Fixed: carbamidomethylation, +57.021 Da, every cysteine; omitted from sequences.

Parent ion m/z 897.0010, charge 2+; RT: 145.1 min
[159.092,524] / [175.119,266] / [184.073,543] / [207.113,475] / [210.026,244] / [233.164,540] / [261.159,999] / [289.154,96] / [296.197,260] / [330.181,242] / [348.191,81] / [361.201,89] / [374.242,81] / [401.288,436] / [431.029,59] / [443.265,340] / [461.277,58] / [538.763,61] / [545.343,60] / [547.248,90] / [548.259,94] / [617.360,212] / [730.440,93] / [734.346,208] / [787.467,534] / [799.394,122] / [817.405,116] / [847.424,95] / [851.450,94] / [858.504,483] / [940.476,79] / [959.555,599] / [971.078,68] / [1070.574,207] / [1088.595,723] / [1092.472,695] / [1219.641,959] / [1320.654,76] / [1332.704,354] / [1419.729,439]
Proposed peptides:
#1 IFLSLMETAGLTDLLR [99%]
Mods: none; Chemical formula: C81H137N19O24S; Precursor mass error: +3.9 ppm; Explained intensity: 65%; Precursor neutral mass: 1791.987 Da; Residues whose order the peaks leave open: I1-F2, T12-D13
Peaks accounted for: 175.119 is y1, 401.288 is y3, 617.360 is y5, 730.440 is y6, 787.467 is y7, 858.504 is y8, 959.555 is y9, 1088.595 is y10, 1219.641 is y11, 1332.704 is y12, 1419.729 is y13, 261.159 is b2, 374.242 is b3, 461.277 is b4, 1070.574 is y10-18, 443.265 is b4-18, 233.164 is a2, 330.181 is int FLS-18, 348.191 is int FLS

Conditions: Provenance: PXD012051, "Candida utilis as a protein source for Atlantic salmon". Sample origin: Salmo salar. Experimental condition: material: blood plasma. Protein digestion was performed with trypsin. Instrument used: Q Exactive.